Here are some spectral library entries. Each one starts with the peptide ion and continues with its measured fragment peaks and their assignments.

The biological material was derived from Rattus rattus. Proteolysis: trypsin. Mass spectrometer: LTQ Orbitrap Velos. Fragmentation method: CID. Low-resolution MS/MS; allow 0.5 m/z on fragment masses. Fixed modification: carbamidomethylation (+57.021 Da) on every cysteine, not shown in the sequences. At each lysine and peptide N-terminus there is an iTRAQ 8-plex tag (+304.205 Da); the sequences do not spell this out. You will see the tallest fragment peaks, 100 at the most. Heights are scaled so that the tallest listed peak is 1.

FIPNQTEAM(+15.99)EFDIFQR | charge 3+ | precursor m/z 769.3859
'303.24','0.11' (y2+) / '322.28','0.04' / '340.29','0.03' / '348.23','0.03' / '424.31','0.04' (a1+) /
'450.29','0.59' (y3+) / '451.32','0.19' (y3+ isotope) / '452.35','0.29' (b1+) / '453.36','0.06' (b1+ isotope) / '494.37','0.05' /
'503.44','0.07' / '537.34','0.05' / '551.49','0.07' (y8++) / '552.29','0.04' / '558.76','0.07' /
'559.39','0.04' / '563.36','0.17' (y4+) / '564.51','0.15' / '565.38','1.00' (b2+) / '566.36','0.18' (b2+ isotope) /
'570.29','0.03' / '586.93','0.09' (y9++) / '594.42','0.04' / '603.57','0.10' (b8++) / '641.34','0.04' /
'655.45','0.04' / '656.45','0.03' / '661.48','0.04' / '667.84','0.04' / '676.82','0.07' /
'677.63','0.07' / '678.42','0.29' (y5+) / '679.42','0.11' (y5+ isotope) / '701.75','0.04' / '705.45','0.17' /
'706.42','0.05' / '721.50','0.03' / '723.82','0.03' / '727.75','0.03' / '733.20','0.04' /
'739.92','0.06' / '741.35','0.10' (b10++) / '742.09','0.08' / '776.60','0.04' (b4+) / '788.41','0.06' /
'789.37','0.03' / '814.07','0.03' / '815.19','0.15' (b11++) / '815.99','0.03' / '825.47','0.31' (y6+) /
'826.44','0.15' (y6+ isotope) / '827.50','0.03' / '862.22','0.04' / '863.16','0.09' / '864.09','0.04' /
'871.67','0.29' (y14++) / '872.69','0.52' (b12++) / '873.49','0.09' / '899.70','0.06' / '901.56','0.04' /
'904.42','0.14' (b5+) / '905.60','0.05' (b5+ isotope) / '914.89','0.03' / '915.72','0.04' / '917.35','0.17' /
'918.40','0.08' / '920.24','0.03' / '924.27','0.05' / '927.81','0.06' / '929.16','0.58' (b13++) /
'930.02','0.10' / '936.54','0.03' (y7-H2O+) / '954.52','0.19' (y7+) / '955.53','0.11' (y7+ isotope) / '961.19','0.04' /
'993.86','0.03' / '1001.81','0.03' / '1002.80','0.21' (b14++) / '1003.52','0.07' / '1005.60','0.08' (b6+) /
'1006.59','0.03' (b6+ isotope) / '1030.57','0.03' / '1047.39','0.03' / '1064.41','0.04' / '1066.77','0.14' (b15++) /
'1067.48','0.03' / '1101.59','0.10' (y8+) / '1102.55','0.05' (y8+ isotope) / '1103.46','0.03' / '1134.65','0.16' (b7+) /
'1135.64','0.08' (b7+ isotope) / '1172.57','0.07' (y9+) / '1173.62','0.06' (y9+ isotope) / '1179.46','0.16' / '1180.42','0.08' /
'1205.71','0.10' (b8+) / '1206.65','0.05' (b8+ isotope) / '1292.47','0.09' / '1293.55','0.06' / '1301.60','0.04' (y10+)
Confidence in the match: 99%